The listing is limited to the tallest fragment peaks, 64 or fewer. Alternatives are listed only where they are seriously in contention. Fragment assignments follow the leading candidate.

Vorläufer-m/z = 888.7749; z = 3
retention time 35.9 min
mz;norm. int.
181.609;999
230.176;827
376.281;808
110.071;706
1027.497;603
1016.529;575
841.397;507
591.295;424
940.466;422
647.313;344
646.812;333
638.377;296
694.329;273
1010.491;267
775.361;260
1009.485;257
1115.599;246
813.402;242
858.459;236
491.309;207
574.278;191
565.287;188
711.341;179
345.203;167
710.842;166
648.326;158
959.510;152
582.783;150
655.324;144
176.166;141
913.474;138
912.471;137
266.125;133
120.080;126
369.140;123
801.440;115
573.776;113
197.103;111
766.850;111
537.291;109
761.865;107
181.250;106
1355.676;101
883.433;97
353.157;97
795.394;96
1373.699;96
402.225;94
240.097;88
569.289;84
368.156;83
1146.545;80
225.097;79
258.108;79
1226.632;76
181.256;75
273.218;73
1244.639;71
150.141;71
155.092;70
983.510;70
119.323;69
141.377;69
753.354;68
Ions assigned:
* 376.281 = y1
* 491.309 = y2
* 638.377 = y3
* 801.440 = y4
* 858.459 = y5
* 959.510 = y6
* 1016.529 = y7
* 1115.599 = y8
* 1244.639 = y9
* 912.471 = y14^2
* 345.203 = b1
* 402.225 = b2
* 565.287 = b3
* 694.329 = b4
* 841.397 = b5
* 940.466 = b6
* 1027.497 = b7
* 582.783 = b8^2
* 646.812 = b9^2
* 710.842 = b10^2
* 775.361 = b11^2
* 1226.632 = y9-H2O
* 1355.676 = y10-NH3
* 1009.485 = b7-H2O
* 1146.545 = b8-H2O
* 573.776 = b8-H2O^2
* 766.850 = b11-NH3^2
* 537.291 = a3
* 813.402 = a5
* 197.103 = int SH-CO
* 225.097 = int SH
* 240.097 = int QE-H2O
* 258.108 = int QE
* 266.125 = int HQ
* 353.157 = int SHQ
* 110.071 = Imm-H
* 120.080 = Imm-F
* 647.313 = b9^2 M+1
* 711.341 = b10^2 M+1
* 1010.491 = b7-H2O M+1
Candidate: [TMT6plex]-DGYT[Formyl]FVSHQQEVGTGYFDK[TMT6plex]
ID confidence: leaning, 65%
Competing matches: [TMT6plex]-DGYTFVS[Formyl]HQQEVGTGYFDK[TMT6plex] (doubtful, 25%)
Positional isomers that this scan does not fully resolve.
Organism: Escherichia coli

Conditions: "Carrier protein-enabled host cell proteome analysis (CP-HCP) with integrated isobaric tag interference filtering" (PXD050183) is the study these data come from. Origin (species): Escherichia coli. Sample details: strain: DH5-alpha; material: cell lysate digest; medium: LB broth. Digestion enzyme: trypsin. How were the spectra acquired? On Orbitrap Fusion, using HCD.